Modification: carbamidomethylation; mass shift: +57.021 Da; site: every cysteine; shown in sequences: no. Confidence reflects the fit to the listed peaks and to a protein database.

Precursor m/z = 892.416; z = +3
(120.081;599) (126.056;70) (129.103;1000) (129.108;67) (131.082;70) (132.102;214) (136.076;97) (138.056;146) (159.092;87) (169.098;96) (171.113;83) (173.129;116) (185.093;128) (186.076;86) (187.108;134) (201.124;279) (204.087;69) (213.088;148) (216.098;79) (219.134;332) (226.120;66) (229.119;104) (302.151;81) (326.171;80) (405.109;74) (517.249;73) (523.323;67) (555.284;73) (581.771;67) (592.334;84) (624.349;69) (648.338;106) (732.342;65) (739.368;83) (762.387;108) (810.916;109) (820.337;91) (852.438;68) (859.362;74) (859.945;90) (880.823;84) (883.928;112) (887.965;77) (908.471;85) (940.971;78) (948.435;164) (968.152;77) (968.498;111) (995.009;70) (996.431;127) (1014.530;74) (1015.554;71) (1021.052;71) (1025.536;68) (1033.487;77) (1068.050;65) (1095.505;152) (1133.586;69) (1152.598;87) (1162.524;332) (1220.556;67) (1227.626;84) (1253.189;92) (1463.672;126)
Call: DVKPDTTFEEFATVVCEDSKSASL [90%]
Formula: C115H179N27O44S
Calculated mass: 2674.2320 Da
Intensity explained: 38%
Backbone bonds with an ion: 8 of 23
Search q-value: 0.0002
Species: Trichoplusia ni
Residues the ladder does not order: D1-D5, T6-E9, F11-V14, C16-D18, S19-A22
Matched peaks: 120.08 is immonium F, 132.10 is y1, 187.11 is a2, 201.12 is y2-H2O, 219.13 is y2, 326.17 is b3-NH3, 405.11 is internal CED, 517.25 is b9²⁺, 555.28 is b5, 581.77 is b10²⁺, 592.33 is y6, 732.34 is b13-H2O²⁺, 739.37 is b7-H2O, 996.43 is y9, 1033.49 is b9, 1095.51 is y10, 1162.52 is b10, 1220.56 is b22-NH3²⁺, 1463.67 is b13-H2O

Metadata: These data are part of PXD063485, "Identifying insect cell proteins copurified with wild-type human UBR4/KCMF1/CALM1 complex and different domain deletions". Sample source (organism): Trichoplusia ni. Proteolysis: Asp-N. Spectra from Orbitrap Exploris 480, fragmentation method HCD.